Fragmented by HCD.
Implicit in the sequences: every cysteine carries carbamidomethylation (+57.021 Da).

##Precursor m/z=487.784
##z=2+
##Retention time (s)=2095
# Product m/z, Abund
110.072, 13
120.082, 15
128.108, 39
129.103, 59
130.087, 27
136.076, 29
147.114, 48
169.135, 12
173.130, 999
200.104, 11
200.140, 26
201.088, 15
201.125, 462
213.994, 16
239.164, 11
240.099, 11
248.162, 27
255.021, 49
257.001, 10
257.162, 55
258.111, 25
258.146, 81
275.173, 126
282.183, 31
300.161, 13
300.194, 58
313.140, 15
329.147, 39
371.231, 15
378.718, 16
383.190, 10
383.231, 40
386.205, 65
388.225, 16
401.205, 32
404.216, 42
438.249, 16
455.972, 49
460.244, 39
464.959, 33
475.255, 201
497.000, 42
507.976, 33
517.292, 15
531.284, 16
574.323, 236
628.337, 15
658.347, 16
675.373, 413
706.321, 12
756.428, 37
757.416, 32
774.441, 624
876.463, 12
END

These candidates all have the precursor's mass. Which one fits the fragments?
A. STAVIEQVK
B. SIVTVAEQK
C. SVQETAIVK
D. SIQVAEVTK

Answer: B
For the b and y ions, the match counts are 1 for A, 9 for B, 1 for C and 5 for D.

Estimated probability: 99%
Ion assignments:
y_1-H2O	129.103
y_1-NH3	130.087
y_1	147.114
a_2	173.130
AE internal	201.088
b_2	201.125
EQ-H2O internal	240.099
y_2-H2O	257.162
EQ internal	258.111
y_2-NH3	258.146
y_2	275.173
b_3-H2O	282.183
b_3	300.194
AEQ internal	329.147
VTVA internal	371.231
y_7-H2O^2	378.718
b_4-H2O	383.231
y_3-H2O	386.205
TVAE internal	401.205
y_3	404.216
y_4	475.255
y_5	574.323
y_6-NH3	658.347
y_6	675.373
y_7-H2O	756.428
y_7-NH3	757.416
y_7	774.441